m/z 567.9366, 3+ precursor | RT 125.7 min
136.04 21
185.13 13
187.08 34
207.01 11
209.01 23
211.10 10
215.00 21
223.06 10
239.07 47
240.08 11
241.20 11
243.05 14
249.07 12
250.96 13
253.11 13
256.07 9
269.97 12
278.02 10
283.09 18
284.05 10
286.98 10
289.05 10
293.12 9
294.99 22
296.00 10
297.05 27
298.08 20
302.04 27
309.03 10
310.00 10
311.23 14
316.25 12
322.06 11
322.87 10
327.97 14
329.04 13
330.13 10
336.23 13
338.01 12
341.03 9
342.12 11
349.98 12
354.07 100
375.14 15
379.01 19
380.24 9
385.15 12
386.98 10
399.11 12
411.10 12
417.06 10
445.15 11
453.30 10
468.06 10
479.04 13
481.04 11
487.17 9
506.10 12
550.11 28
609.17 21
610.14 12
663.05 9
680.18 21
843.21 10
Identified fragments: imm Y 136.04, a2 187.08, b2 215.00, y3 375.14, y4 506.10, y5 609.17, y6 680.18, y7 843.21
Peptide: DVIESEVSYACMVTR
Confidence: 99%
Modified residues: none; Chemical formula: C71H116N18O26S2; Bonds covered: 6 of 14; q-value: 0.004; Neutral mass: 1700.788 Da; Order not fixed by the main ion series: D1-V2, I3-S8, V13-R15

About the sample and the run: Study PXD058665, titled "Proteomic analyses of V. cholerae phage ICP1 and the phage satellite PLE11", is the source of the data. Species in the dataset: Vibrio cholerae O1 biovar El Tor str. N16961 and Vibrio phage ICP1_2006_E. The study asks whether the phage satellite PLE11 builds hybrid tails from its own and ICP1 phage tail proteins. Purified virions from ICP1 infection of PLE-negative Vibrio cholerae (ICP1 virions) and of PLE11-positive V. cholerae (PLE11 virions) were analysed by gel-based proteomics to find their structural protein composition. Experimental condition: strain: ICP1_2006_Dha_E deltaCRISPR deltacas2-3; material: purified ICP1 virions; genotype: PLE-negative host; treatment: infection with ICP1_2006_Dha_E deltaCRISPR deltacas2-3 at MOI 2.5. Proteolysis: trypsin. Tandem mass spectra were obtained on Orbitrap Fusion Lumos by means of HCD fragmentation. Fragment m/z values are accurate only to about 0.5.